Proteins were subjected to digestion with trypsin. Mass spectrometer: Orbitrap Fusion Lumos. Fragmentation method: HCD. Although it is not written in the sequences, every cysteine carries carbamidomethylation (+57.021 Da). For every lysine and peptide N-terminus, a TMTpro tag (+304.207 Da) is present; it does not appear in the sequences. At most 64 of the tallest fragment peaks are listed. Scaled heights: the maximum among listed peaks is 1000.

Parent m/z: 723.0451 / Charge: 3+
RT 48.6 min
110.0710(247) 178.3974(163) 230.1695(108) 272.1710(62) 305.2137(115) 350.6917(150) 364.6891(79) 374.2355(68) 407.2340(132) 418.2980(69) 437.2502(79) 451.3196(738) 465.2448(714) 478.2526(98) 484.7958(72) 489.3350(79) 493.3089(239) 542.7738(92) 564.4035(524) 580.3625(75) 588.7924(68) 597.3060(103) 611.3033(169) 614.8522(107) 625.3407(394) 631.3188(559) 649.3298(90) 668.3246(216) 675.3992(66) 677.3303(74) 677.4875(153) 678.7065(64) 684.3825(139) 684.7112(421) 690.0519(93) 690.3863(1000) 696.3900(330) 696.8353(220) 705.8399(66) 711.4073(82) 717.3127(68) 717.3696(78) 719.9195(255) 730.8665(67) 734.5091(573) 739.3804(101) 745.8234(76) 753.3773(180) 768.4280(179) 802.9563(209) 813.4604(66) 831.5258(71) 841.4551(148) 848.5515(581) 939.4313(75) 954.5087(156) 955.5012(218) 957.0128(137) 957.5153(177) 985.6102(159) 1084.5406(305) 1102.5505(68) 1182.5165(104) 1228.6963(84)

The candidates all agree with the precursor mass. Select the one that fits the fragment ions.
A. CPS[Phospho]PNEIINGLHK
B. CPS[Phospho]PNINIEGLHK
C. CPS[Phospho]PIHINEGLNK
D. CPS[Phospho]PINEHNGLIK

D. The matched b and y ions number 6 for A, 3 for B, 6 for C and 15 for D.

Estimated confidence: very strong, 99%
Assignments: 690.3863 precursor-H3PO4+++ | 451.3196 y1 | 465.2448 b1 | 848.5515 y5 | 734.5091 y4 | 631.3188 b3-H3PO4 | 564.4035 y2 | 1084.5406 b7-H3PO4 | 719.9195 y10++ | 110.0710 imm. H | 493.3089 y6++ | 696.8353 b10-H3PO4++ | 955.5012 b6-H3PO4 | 668.3246 b9-H3PO4++ | 802.9563 y12-H3PO4++ | 753.3773 b11-H3PO4++ | 611.3033 b8-H3PO4++ | 985.6102 y6 | 677.4875 y3 | 841.4551 b5-H3PO4 | 305.2137 intact tag | 614.8522 y8++ | 1182.5165 b7 | 1228.6963 y8 | 711.4073 y10-NH3++ | 437.2502 a1 | 717.3696 precursor-NH3+++ | 745.8234 b10++ | 939.4313 b5 | 484.7958 y6-NH3++ | 831.5258 y5-NH3 | 717.3127 b9++